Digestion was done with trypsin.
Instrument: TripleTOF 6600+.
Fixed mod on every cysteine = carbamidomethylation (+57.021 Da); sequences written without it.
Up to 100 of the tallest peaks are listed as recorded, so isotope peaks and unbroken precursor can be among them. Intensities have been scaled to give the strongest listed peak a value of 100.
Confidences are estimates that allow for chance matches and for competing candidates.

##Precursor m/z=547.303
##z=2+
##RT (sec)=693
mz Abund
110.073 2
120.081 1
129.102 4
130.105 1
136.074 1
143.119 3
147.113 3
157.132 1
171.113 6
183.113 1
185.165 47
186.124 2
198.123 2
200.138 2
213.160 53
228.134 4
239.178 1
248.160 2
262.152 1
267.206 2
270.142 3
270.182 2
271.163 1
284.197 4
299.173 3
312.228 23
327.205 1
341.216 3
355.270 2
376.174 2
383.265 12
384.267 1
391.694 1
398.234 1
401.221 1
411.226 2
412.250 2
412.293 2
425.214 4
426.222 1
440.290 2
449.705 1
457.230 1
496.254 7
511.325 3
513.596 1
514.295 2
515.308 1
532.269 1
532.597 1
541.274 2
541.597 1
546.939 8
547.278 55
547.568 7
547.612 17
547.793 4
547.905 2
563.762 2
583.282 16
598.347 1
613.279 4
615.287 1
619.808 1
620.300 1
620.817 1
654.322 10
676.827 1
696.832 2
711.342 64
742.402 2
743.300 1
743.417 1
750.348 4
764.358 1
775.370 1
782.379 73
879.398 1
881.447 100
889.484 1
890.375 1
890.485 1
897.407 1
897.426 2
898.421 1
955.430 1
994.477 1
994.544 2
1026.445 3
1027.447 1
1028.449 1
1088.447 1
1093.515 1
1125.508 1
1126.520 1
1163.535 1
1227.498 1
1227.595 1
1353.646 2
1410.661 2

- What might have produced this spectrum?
  VIVAGASAYSR
Chance of being right: 99%

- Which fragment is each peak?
  136.074 → Imm-Y
143.119 → int(VA-CO)
171.113 → int(VA)
185.165 → a2
213.160 → b2
228.134 → int(VAG)
262.152 → y2
284.197 → int(IVA)
299.173 → int(VAGA)
312.228 → b3
355.270 → a4
383.265 → b4
384.267 → b4 13C
391.694 → y8^2+
412.293 → a5
425.214 → y3
440.290 → b5
496.254 → y4
511.325 → b6
583.282 → y5
654.322 → y6
711.342 → y7
782.379 → y8
881.447 → y9
994.544 → y10

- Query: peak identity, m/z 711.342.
  m/z 711.342 is y7: the last 7 residues (GASAYSR), charge 1+.

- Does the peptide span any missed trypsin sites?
  There are none.